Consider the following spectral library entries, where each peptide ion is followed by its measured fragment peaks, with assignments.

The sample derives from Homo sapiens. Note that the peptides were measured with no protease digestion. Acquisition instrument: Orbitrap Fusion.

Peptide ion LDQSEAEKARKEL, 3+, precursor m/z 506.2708
101.0703   1.1 imm Q
129.1018   1.7
133.0605   1.1
173.4714   6.0
183.1122   1.9
201.1231   4.5 a2
229.1179   3.1 b2
244.0927   2.9 internal-DQ
419.9955   4.4
468.3501   7.0
472.7784   3.5 y8^2
537.3016   2.8 y9^2
545.3407   1.3 y4
570.7885   1.2
571.2841   2.0
579.2980   1.6
579.7911   3.2
616.3757   5.2 y5
627.3281   1.9
635.8400   11.1 y11-18^2
637.3179   1.5
744.4723   5.7 y6
873.5131   7.8 y7
944.5502   8.3 y8
1047.5342   1.5
1073.5929   2.4 y9
1143.5740   4.0
1160.6177   37.0 y10
1254.6257   2.8
1271.6608   46.2 y11-17
1288.6837   29.8 y11
1290.6296   5.0
1324.6813   4.9
1368.6780   7.6 b12-17
1385.6956   12.3 b12
1403.7111   100.0 y12
Posterior probability: 0.99

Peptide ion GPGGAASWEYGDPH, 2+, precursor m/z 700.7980
103.8868   1.4
110.0710   3.8 imm H
116.0701   1.9
127.0863   5.6 a2
127.4014   1.9
129.1022   2.5
143.9663   2.5
155.0814   3.2 b2
167.8743   2.3
169.1342   3.2
173.4689   11.7
173.4780   8.4
193.1411   2.5
197.1282   2.8
199.1078   4.8
212.1032   2.5 b3
216.7511   2.5
227.1022   6.5
231.6743   2.9
235.1187   21.1 y2-18
243.6375   2.9
245.0754   4.0
253.1294   44.9 y2
269.1246   3.7 b4
283.1417   2.8 internal-PGGA
292.7747   4.0
311.1455   15.4
312.1655   4.2 a5
340.1609   3.1 b5
405.2097   4.3
411.1967   5.6 b6
425.1779   5.7 y4
440.3603   3.4
452.6942   3.6
476.4365   3.1
480.2177   3.5 b7-18
500.2188   3.1
518.2938   4.7
588.2399   3.6 y5
589.3328   13.6
650.3279   3.7
688.3978   4.9
689.3972   8.7
759.4384   9.7
760.4404   19.4
774.4916   4.4
830.4729   24.6
842.3483   4.8
897.4840   5.4
903.3638   6.5 y7
926.5067   8.5
959.5358   4.7
990.3890   12.2 y8
1037.8188   4.6
1061.4417   7.9 y9
1074.5645   39.7
1203.6038   19.4
1246.5046   19.9 y12
1300.6562   100.0
1399.7180   36.0
Posterior probability: 0.99